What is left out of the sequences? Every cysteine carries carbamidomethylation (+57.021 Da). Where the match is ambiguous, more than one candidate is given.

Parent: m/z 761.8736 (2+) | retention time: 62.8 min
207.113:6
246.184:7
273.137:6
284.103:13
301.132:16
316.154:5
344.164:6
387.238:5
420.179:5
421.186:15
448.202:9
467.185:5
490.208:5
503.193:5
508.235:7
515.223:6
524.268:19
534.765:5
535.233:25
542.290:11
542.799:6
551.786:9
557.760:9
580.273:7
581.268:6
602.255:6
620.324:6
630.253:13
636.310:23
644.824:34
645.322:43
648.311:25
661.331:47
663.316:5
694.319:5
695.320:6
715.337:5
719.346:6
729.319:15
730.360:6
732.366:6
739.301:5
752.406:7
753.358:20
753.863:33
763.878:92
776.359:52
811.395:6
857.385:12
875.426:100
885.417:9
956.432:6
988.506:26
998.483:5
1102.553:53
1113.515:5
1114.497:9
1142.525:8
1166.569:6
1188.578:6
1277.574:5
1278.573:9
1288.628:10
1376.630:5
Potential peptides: {"SFWNIVDHDYVK": "very high"}
Modified residues: none; Calculated mass: 1521.7252 Da; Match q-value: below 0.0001; Observed mass: 1521.733 Da; Order taken from the database: S1-F2
Labelled peaks: a2 (207.113); y2 (246.184); int(WN-CO) (273.137); int(WN) (301.132); b3 (421.186); int(FWN) (448.202); int(HDYV) (515.223); y4 (524.268); b4 (535.233); y9^2+ (551.786); b9^2+ (557.760); a5 (620.324); y10-NH3^2+ (636.310); y10^2+ (644.824); y10^2+ isotope (645.322); b5 (648.311); y5 (661.331); b6-NH3 (730.360); p-NH3^2+ (753.358); p-NH3^2+ isotope (753.863); y6 (776.359); y7 (875.426); y8 (988.506); y9 (1102.553); b9 (1114.497); b10 (1277.574); y10 (1288.628); b11 (1376.630)

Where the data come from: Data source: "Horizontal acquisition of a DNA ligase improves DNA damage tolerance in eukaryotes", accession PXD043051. Biological source: Adineta vaga. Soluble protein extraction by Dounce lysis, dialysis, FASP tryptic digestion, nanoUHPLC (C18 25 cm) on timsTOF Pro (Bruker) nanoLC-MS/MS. Experimental condition: material: whole animal soluble protein extract. The proteins were cleaved with trypsin. Instrument: timsTOF Pro.